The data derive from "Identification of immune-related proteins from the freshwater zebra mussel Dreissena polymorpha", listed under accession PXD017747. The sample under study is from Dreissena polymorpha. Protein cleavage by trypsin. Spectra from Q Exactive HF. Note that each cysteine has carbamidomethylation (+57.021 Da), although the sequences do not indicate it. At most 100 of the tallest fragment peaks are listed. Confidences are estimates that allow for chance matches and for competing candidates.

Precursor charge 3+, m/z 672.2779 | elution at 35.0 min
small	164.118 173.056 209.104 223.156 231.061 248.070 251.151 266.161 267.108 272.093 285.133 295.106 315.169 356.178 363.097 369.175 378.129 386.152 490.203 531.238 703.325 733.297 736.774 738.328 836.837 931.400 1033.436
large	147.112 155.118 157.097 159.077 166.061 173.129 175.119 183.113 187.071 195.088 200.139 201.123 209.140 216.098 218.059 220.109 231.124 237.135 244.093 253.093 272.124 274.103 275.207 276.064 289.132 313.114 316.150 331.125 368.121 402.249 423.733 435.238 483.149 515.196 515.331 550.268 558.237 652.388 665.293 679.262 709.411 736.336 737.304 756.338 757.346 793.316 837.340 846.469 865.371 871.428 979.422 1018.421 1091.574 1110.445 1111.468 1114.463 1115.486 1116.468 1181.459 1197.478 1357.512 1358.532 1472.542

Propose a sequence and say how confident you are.
VGDASLDCSMNEADDCKK
ID confidence: firm

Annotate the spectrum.
b3 = 272.124; y8 = 979.422; y6 = 736.336; y3 = 435.238; y4 = 550.268; y10 = 1197.478; b2 = 157.097; y12 = 1472.542; y5 = 665.293; y11 = 1357.512; y7 = 865.371; y1 = 147.112; internal-GDA = 244.093; internal-DAS = 274.103; y9 = 1110.445; y11(2+) = 679.262; internal-SLD = 316.150; y2 = 275.207; y14(2+) M+1 = 837.340; y13(2+) = 793.316; internal-GDAS = 331.125; internal-DCS = 363.097; y14(2+) = 836.837; y12(2+) = 736.774

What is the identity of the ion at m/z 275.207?
Identity of m/z 275.207: y2 - the last 2 residues (KK), charge 1+.